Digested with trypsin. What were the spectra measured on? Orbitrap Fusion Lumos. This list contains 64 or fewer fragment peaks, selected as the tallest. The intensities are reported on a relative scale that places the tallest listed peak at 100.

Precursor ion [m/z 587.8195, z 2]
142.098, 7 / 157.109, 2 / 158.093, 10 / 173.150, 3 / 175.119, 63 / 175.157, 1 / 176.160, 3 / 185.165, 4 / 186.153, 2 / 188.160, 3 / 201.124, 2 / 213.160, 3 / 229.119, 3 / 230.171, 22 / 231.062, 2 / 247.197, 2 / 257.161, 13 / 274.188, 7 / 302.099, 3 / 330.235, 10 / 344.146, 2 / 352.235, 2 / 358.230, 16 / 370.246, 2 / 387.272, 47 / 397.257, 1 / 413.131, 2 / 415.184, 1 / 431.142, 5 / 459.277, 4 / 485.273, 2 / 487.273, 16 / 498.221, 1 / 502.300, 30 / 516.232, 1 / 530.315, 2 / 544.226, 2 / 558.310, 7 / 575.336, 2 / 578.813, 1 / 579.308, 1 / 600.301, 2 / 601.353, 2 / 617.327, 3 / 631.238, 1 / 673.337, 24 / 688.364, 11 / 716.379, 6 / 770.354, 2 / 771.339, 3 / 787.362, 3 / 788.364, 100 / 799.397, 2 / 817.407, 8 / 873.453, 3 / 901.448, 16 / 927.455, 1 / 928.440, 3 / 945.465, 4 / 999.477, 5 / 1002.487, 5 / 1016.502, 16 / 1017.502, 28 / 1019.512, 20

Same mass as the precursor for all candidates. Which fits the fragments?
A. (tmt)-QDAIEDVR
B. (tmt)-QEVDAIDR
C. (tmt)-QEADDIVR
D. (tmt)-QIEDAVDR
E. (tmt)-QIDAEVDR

Pick C, (tmt)-QEADDIVR.

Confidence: 99%
Peak labels: {"175.12": "y_1+", "274.19": "y_2+", "387.27": "y_3+", "502.30": "y_4+", "617.33": "y_5+", "688.36": "y_6+", "817.41": "y_7+", "358.23": "b_1+", "487.27": "b_2+", "558.31": "b_3+", "673.34": "b_4+", "788.36": "b_5+", "901.45": "b_6+", "157.11": "y_1-H2O+", "158.09": "y_1-NH3+", "257.16": "y_2-NH3+", "370.25": "y_3-NH3+", "485.27": "y_4-NH3+", "600.30": "y_5-NH3+", "799.40": "y_7-H2O+", "770.35": "b_5-H2O+", "771.34": "b_5-NH3+", "330.24": "a_1+", "459.28": "a_2+", "530.32": "a_3+", "873.45": "a_6+", "578.81": "p-H2O++", "579.31": "p-NH3++", "185.17": "int(IV-CO)", "201.12": "int(DI-CO)", "213.16": "int(IV)", "229.12": "int(DI)", "231.06": "int(DD)", "302.10": "int(ADD)", "344.15": "int(DDI)", "415.18": "int(ADDI)", "431.14": "int(EADD)", "230.17": "cleaved tag"}